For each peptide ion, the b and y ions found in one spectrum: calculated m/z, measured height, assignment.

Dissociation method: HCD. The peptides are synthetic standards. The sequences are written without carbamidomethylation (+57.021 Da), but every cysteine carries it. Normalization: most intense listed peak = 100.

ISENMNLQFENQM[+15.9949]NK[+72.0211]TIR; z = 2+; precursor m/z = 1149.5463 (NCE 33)
175.119 = 96 (y1),
201.123 = 23 (b2),
288.203 = 38 (y2),
389.251 = 91 (y3),
444.209 = 31 (b4),
575.249 = 29 (b5),
589.367 = 38 (y4),
689.292 = 29 (b6),
703.410 = 48 (y5),
802.376 = 33 (b7),
850.445 = 26 (y6),
978.504 = 42 (y7),
1092.547 = 64 (y8),
1221.589 = 65 (y9),
1368.658 = 100 (y10),
1496.716 = 57 (y11),
1609.800 = 24 (y12),
1723.843 = 23 (y13)

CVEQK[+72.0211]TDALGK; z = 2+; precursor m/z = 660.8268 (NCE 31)
147.113 = 44 (y1),
204.134 = 79 (y2),
317.218 = 24 (y3),
388.255 = 20 (y4),
389.149 = 1 (b3),
402.727 = 4 (y7^2),
409.689 = 1 (b6^2),
466.756 = 1 (y8^2),
503.282 = 43 (y5),
517.208 = 2 (b4),
531.277 = 1 (y9^2),
580.812 = 4 (y10^2),
587.774 = 4 (b10^2),
604.330 = 58 (y6),
804.446 = 46 (y7),
932.505 = 21 (y8),
933.398 = 1 (b7),
1061.547 = 100 (y9),
1160.616 = 2 (y10)

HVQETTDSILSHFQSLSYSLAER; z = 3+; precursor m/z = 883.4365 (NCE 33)
175.119 = 35 (y1),
237.135 = 100 (b2),
304.162 = 4 (y2),
365.193 = 12 (b3),
375.199 = 7 (y3),
449.699 = 4 (b8^2),
488.283 = 5 (y4),
494.236 = 10 (b4),
575.315 = 15 (y5),
595.283 = 4 (b5),
719.360 = 7 (y12^2),
738.378 = 9 (y6),
811.358 = 10 (b7),
819.418 = 6 (y14^2),
825.410 = 40 (y7),
898.390 = 18 (b8),
938.494 = 11 (y8),
1011.474 = 16 (b9),
1025.526 = 47 (y9),
1027.513 = 15 (y18^2),
1124.558 = 13 (b10),
1137.556 = 11 (b20^2),
1142.558 = 5 (y20^2),
1153.585 = 57 (y10),
1206.588 = 7 (y21^2),
1211.590 = 10 (b11),
1300.653 = 52 (y11),
1437.712 = 23 (y12),
1524.744 = 25 (y13),
1637.828 = 13 (y14)

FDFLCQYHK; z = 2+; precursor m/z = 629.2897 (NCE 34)
147.113 = 29 (y1),
263.103 = 100 (b2),
284.172 = 52 (y2),
288.150 = 1 (y4^2),
368.166 = 6 (y5^2),
410.171 = 32 (b3),
424.708 = 7 (y6^2),
447.235 = 28 (y3),
498.242 = 12 (y7^2),
523.255 = 3 (b4),
555.755 = 8 (y8^2),
575.294 = 15 (y4),
735.324 = 100 (y5),
848.408 = 56 (y6),
995.477 = 43 (y7),
1110.504 = 29 (y8)

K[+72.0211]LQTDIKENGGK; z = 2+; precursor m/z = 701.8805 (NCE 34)
147.113 = 17 (y1),
204.134 = 4 (y2),
261.156 = 4 (y3),
314.207 = 15 (b2),
375.199 = 14 (y4),
504.241 = 10 (y5),
745.420 = 50 (y7),
860.447 = 100 (y8)

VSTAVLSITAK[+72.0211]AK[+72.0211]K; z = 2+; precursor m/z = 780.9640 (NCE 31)
147.113 = 34 (y1),
187.108 = 17 (b2),
288.155 = 10 (b3),
347.229 = 39 (y2),
359.193 = 79 (b4),
418.266 = 35 (y3),
458.261 = 18 (b5),
571.345 = 1 (b6),
572.335 = 4 (b11^2),
618.382 = 16 (y4),
637.390 = 2 (y11^2),
658.377 = 3 (b7),
687.914 = 1 (y12^2),
689.419 = 23 (y5),
790.467 = 57 (y6),
903.551 = 27 (y7),
990.583 = 85 (y8),
1103.667 = 100 (y9),
1202.735 = 31 (y10),
1273.773 = 14 (y11),
1374.820 = 6 (y12),
1461.852 = 1 (y13)

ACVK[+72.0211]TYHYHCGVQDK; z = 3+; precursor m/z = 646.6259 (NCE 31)
147.113 = 100 (y1),
262.140 = 78 (y2),
390.198 = 66 (y3),
489.267 = 14 (y4),
546.288 = 63 (y5),
572.254 = 16 (y9^2),
838.869 = 45 (b13^2),
932.429 = 31 (b7),
1232.552 = 7 (b9)

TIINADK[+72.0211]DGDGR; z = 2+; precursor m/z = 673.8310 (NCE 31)
175.119 = 32 (y1),
215.139 = 100 (b2),
232.140 = 42 (y2),
328.223 = 9 (b3),
347.167 = 2 (y3),
360.170 = 3 (y6^2),
404.189 = 23 (y4),
442.266 = 1 (b4),
453.202 = 1 (y8^2),
510.223 = 4 (y9^2),
513.303 = 5 (b5),
519.216 = 18 (y5),
566.765 = 7 (y10^2),
623.307 = 1 (y11^2),
628.330 = 1 (b6),
719.332 = 23 (y6),
834.359 = 41 (y7),
905.396 = 35 (y8),
943.473 = 1 (b8),
1019.439 = 71 (y9),
1132.523 = 62 (y10)

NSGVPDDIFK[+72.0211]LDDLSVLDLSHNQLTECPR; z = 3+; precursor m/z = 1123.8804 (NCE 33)
175.119 = 5 (y1),
202.082 = 100 (b2),
259.104 = 85 (b3),
272.172 = 11 (y2),
358.172 = 15 (b4),
452.223 = 1 (y7^2),
570.252 = 2 (b6),
798.363 = 2 (b8),
1354.674 = 23 (b24^2)

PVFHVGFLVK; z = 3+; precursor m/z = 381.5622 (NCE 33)
147.113 = 100 (y1),
197.128 = 64 (b2),
241.132 = 20 (b4^2),
246.181 = 69 (y2),
319.176 = 62 (b6^2),
359.265 = 17 (y3),
400.245 = 44 (y7^2),
481.256 = 64 (b4),
563.355 = 53 (y5),
637.346 = 36 (b6),
662.424 = 26 (y6),
784.414 = 19 (b7),
799.482 = 16 (y7)

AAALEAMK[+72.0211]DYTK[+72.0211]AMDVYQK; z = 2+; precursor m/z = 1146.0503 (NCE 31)
143.081 = 44 (b2),
147.113 = 83 (y1),
214.119 = 77 (b3),
275.171 = 34 (y2),
327.203 = 15 (b4),
438.235 = 42 (y3),
456.245 = 10 (b5),
527.282 = 23 (b6),
537.303 = 100 (y4),
652.330 = 15 (y5),
658.323 = 14 (b7),
783.371 = 59 (y6),
918.431 = 16 (y14^2),
973.466 = 19 (b9),
1054.524 = 33 (y8),
1110.532 = 28 (y18^2),
1155.571 = 13 (y9),
1433.662 = 70 (y11),
1437.693 = 10 (b12),
1633.778 = 9 (y12),
1764.818 = 21 (y13),
1835.855 = 10 (y14)

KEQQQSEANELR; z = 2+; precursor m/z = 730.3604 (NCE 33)
175.119 = 10 (y1),
258.145 = 1 (b2),
288.203 = 15 (y2),
386.203 = 1 (b3),
417.246 = 1 (y3),
514.262 = 1 (b4),
531.289 = 5 (y4),
602.326 = 1 (y5),
731.368 = 100 (y6)

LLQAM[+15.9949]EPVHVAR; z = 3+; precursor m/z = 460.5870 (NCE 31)
175.119 = 39 (y1),
227.175 = 38 (b2),
241.645 = 11 (y4^2),
246.156 = 21 (y2),
339.706 = 38 (y6^2),
345.224 = 24 (y3),
355.234 = 9 (b3),
426.271 = 3 (b4),
477.745 = 11 (y8^2),
482.283 = 39 (y4),
513.263 = 44 (y9^2),
518.268 = 1 (b9^2),
573.307 = 1 (b5),
577.293 = 18 (y10^2),
581.352 = 8 (y5),
633.835 = 5 (y11^2),
678.405 = 100 (y6),
702.349 = 16 (b6),
799.402 = 1 (b7),
807.447 = 27 (y7),
898.470 = 1 (b8),
954.483 = 11 (y8),
1025.520 = 7 (y9)